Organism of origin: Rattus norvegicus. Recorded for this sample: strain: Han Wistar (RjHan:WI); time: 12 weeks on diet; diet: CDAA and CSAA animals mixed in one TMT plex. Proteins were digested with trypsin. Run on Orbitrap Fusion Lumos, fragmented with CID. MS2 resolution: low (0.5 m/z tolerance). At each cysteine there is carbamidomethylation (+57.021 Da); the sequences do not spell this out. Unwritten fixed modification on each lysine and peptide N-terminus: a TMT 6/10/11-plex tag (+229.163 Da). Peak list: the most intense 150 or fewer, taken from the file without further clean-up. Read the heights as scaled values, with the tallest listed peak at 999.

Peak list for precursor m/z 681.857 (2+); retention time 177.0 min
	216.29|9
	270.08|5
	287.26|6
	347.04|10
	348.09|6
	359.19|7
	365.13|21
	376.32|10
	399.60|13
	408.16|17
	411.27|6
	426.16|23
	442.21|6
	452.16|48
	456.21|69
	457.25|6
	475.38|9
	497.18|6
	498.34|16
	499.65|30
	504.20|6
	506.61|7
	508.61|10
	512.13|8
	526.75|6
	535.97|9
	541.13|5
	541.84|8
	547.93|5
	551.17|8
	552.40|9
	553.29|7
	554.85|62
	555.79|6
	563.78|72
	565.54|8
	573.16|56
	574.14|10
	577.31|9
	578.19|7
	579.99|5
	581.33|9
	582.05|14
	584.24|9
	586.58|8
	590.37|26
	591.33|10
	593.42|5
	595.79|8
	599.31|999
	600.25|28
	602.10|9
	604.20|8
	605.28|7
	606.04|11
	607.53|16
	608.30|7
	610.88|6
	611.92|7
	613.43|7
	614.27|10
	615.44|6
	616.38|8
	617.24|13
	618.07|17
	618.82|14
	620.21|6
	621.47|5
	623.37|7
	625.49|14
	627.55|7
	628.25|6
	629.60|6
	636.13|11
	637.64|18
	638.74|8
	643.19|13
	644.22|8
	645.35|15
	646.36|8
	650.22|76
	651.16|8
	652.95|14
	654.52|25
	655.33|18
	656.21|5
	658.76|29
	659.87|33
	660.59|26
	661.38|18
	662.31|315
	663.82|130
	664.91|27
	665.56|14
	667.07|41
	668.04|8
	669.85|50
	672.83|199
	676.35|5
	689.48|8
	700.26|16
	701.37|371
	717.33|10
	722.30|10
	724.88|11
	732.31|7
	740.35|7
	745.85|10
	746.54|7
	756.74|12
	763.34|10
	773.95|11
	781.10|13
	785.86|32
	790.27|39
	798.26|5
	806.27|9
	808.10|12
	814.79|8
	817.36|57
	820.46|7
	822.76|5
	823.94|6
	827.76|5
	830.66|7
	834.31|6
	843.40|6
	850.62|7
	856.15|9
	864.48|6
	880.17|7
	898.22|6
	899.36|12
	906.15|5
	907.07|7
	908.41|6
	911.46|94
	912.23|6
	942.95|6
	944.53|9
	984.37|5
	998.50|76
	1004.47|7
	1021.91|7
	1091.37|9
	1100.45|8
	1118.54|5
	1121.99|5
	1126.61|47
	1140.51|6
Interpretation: EDVQPLSQAF (99%)
PTMs: only the fixed ones | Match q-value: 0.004 | Observed mass: 1361.699 Da
Peak annotations: 365.13 is y3 | 452.16 is y4 | 662.31 is y6 | 790.27 is y7 | 573.16 is b3 | 701.37 is b4 | 911.46 is b6 | 998.50 is b7 | 1126.61 is b8 | 456.21 is b2-H2O | 672.83 is p-H2O++ | 457.25 is b2-H2O M+1 | 574.14 is b3 M+1